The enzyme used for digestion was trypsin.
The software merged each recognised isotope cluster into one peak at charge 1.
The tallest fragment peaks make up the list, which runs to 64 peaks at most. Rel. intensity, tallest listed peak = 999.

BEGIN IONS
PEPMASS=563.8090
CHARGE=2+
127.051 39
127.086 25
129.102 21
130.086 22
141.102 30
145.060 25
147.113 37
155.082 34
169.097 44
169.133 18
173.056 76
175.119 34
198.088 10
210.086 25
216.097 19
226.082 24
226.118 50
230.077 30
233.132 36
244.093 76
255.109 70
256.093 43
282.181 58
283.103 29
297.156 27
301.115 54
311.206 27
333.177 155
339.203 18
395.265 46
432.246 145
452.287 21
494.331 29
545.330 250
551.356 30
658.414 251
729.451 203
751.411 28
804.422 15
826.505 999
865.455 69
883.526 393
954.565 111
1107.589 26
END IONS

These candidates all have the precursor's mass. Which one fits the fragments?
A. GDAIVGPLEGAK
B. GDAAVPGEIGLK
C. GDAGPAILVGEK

Answer: C (GDAGPAILVGEK). Number of matched b and y ions: 5 for A, 5 for B and 12 for C.

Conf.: near certain
Fragment assignments: {"127.09": "int GP-CO", "129.10": "y1-H2O", "130.09": "y1-NH3", "141.10": "int PA-CO", "145.06": "a2", "147.11": "y1", "155.08": "int GP", "169.10": "int PA", "173.06": "b2", "216.10": "a3", "226.08": "b3-H2O", "226.12": "int AGP", "244.09": "b3", "282.18": "int PAI", "283.10": "b4-H2O", "297.16": "int AGPA", "301.12": "b4", "333.18": "y3", "339.20": "int GPAI", "395.27": "int PAIL", "432.25": "y4", "494.33": "int PAILV", "545.33": "y5", "551.36": "int PAILVG", "658.41": "y6", "729.45": "y7", "826.51": "y8", "883.53": "y9", "954.57": "y10"}